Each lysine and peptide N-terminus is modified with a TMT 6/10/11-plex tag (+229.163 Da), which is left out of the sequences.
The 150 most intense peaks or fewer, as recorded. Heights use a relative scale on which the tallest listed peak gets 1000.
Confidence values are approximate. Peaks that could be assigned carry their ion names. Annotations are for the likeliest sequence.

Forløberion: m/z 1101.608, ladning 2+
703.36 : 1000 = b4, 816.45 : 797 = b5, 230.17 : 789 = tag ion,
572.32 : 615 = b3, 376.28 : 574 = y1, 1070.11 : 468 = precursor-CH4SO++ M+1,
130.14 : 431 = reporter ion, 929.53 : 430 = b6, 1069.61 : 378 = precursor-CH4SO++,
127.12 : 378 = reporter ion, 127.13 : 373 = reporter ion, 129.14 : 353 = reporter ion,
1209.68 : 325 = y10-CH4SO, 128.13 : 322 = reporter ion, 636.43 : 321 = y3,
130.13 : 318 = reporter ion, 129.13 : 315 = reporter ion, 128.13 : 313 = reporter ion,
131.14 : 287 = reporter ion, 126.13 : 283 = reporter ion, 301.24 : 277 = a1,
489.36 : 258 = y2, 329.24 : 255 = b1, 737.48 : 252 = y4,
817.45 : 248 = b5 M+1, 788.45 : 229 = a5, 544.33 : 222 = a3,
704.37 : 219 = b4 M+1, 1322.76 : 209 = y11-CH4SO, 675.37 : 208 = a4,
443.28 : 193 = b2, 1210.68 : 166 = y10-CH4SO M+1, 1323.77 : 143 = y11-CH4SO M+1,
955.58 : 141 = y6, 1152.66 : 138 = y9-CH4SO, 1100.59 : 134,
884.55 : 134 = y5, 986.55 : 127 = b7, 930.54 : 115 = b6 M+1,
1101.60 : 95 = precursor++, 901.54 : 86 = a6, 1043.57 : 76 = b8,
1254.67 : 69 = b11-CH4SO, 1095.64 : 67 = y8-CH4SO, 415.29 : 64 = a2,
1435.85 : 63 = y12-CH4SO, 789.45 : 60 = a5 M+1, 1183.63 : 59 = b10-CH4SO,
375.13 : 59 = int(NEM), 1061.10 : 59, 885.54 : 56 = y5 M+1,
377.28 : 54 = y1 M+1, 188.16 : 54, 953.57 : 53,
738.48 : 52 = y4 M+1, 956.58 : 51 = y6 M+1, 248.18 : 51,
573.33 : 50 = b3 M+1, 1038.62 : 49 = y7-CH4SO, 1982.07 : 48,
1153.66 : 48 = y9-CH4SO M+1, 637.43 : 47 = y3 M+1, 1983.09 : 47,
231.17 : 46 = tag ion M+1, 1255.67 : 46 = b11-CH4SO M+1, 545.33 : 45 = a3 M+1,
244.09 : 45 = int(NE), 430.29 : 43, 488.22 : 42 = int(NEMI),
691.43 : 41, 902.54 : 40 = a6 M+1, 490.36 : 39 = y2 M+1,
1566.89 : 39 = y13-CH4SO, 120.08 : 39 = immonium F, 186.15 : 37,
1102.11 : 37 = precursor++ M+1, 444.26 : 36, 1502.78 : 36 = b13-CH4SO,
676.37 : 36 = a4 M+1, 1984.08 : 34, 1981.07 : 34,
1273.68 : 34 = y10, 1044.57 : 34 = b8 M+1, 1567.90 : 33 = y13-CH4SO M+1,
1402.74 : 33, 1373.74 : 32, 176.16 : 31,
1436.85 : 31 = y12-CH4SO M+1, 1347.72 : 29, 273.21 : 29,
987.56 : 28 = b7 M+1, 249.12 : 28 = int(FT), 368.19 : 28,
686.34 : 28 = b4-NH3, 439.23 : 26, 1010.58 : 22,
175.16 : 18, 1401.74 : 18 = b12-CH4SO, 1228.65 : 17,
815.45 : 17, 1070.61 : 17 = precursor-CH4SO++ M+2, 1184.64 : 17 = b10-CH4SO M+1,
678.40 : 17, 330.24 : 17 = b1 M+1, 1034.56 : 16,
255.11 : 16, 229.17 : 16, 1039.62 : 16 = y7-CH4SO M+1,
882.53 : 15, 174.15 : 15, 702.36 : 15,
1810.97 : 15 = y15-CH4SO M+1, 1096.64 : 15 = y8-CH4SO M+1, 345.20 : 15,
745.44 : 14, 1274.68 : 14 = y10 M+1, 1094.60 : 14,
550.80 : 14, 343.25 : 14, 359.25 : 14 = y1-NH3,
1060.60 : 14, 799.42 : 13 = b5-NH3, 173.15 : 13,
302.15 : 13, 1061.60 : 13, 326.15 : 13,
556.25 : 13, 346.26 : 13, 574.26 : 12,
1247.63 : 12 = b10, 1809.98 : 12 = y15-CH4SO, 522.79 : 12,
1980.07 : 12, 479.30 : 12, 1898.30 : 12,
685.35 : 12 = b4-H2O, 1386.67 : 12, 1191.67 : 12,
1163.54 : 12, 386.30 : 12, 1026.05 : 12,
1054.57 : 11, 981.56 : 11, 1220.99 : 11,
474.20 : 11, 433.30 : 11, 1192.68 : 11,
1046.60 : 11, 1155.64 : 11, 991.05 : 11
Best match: VNEMIIGGGM[Oxidation]AFTFLK (0.99)
Modified residues: oxidation on M10
Elemental formula: C95[13C]8H166N20[15N]2O26S2
Monoisotopic mass: 2201.1994 Da
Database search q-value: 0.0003
Species: Drosophila melanogaster
Neutral mass: 2201.201 Da
Order taken from the database: G9-M10

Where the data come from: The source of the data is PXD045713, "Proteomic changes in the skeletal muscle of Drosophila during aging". organism=Drosophila melanogaster. The sample was digested using trypsin. Recorded with HCD fragmentation (instrument: Orbitrap Fusion).